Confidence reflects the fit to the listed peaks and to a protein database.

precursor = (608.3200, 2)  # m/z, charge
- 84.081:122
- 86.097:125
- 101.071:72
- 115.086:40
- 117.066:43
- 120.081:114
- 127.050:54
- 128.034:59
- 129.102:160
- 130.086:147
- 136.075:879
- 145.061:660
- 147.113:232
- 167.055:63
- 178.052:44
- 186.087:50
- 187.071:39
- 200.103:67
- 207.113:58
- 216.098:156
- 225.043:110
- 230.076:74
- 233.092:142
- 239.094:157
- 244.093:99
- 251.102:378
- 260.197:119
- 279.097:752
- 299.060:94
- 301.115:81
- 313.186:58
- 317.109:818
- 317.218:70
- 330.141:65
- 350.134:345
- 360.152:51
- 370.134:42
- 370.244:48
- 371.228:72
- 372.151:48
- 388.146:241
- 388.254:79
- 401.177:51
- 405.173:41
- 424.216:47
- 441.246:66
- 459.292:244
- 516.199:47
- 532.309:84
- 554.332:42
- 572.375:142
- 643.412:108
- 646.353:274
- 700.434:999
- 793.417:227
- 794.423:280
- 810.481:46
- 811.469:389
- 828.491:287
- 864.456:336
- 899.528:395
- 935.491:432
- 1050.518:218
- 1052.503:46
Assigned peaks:
y1 +K: 147.11
y2 +L: 260.20
y3 +Q: 388.25
y4 +A: 459.29
y5 +L: 572.38
y6 +A: 643.41
y7 +G: 700.43
y8 +Q: 828.49
y9 +A: 899.53
b2 +SG: 145.06
b3 +D[Carbamidomethyl]: 317.11
b4 +A: 388.15
b5 +Q: 516.20
y1-H2O: 129.10
y1-NH3: 130.09
y3-H2O: 370.24
y3-NH3: 371.23
y8-NH3: 811.47
b2-H2O: 127.05
b4-H2O: 370.13
b11-NH3: 1052.50
a2: 117.07
a4: 360.15
int QG: 186.09
int AQ: 200.10
int D[Carbamidomethyl]A-CO: 216.10
int GD[Carbamidomethyl]: 230.08
int D[Carbamidomethyl]A: 244.09
int GD[Carbamidomethyl]A: 301.12
int LAQ: 313.19
int D[Carbamidomethyl]AQ: 372.15
Imm-K-NH3: 84.08
Imm-L/I: 86.10
Imm-Q: 101.07
Call: SGD[Carbamidomethyl]AQGALAQLK
Posterior probability: 0.85
Runners-up: [Carbamidomethyl]-SGDAQGALAQLK [0.05]
Positional isomers that this scan does not fully resolve.
Formula: C50H86N16O19 | Calculated mass: 1214.6255 Da | Precursor mass error: -0.1 ppm | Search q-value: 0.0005

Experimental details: In terms of species, the sample is from Flavobacterium johnsoniae. Sample details: strain: CJ1827 (streptomycin-resistant derivative of ATCC 17061); material: cell lysate; medium: Casitone Yeast Extract (CYE); extract: anti-GFP co-immunoprecipitation after DSSO cross-linking. Protein digestion was performed with trypsin. The measurements were made on Q Exactive Plus. Multiply charged fragments may be listed at their singly charged m/z, since the data were charge-deconvoluted.